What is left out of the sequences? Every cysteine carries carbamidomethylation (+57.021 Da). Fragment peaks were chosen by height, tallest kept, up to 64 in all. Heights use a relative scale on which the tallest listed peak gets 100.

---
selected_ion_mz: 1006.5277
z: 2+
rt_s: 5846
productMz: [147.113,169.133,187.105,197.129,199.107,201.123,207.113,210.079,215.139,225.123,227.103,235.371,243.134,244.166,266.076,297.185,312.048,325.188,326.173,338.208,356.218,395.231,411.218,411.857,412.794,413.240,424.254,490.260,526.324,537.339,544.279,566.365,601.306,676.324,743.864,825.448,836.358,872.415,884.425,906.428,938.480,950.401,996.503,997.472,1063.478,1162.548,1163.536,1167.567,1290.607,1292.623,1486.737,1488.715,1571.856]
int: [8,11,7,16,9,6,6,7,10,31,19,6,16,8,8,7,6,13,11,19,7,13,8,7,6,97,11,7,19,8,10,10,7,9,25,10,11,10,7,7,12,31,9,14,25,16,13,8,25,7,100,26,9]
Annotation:
* 1486.737 = y15
* 413.240 = b4
* 225.123 = b2-H2O
* 950.401 = y9
* 1063.478 = y10
* 1290.607 = y13
* 743.864 = y15^2
* 338.208 = b3-H2O
* 526.324 = b5
* 197.129 = internal-PV
* 243.134 = b2
* 1162.548 = y11
* 325.188 = internal-PVGA
* 395.231 = b4-H2O
* 424.254 = internal-PVGAV
* 169.133 = internal-PV-CO
* 836.358 = y8
* 215.139 = a2
* 676.324 = y7
* 537.339 = internal-PVGAVI
* 147.113 = y1
* 356.218 = b3
* 490.260 = y5
* 201.123 = y2-NH3
Likeliest peptide: (+42.01)-ISLGLPVGAVINCADNTGAK
Chance of being right: 85%
Elemental formula: C86H146N24O29S; Theoretical neutral mass: 2011.0408 Da; Precursor error: +0.0 ppm; Intensity explained: 66%; Protein: Large ribosomal subunit protein uL14 (Rpl23, P62830); Position in protein: 16-35; Taxon: Mus musculus; Neutral mass: 2011.041 Da; Stretches of unproven order: I1-S2, P6-V7, G8-A9, A14-D15, N16-A19

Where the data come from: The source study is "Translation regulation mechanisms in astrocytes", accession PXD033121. Sample: Mus musculus. Brain homogenate TRAP with anti-GFP magnetic beads after bead and IgG pre-clearing, KCl washes, Laemmli elution, SDS-PAGE single gel slice, in-gel trypsin/Lys-C digestion, label-free LC-MS/MS on Q Exactive HF-X. The peptides result from digestion with trypsin. Fragment ions were generated by HCD.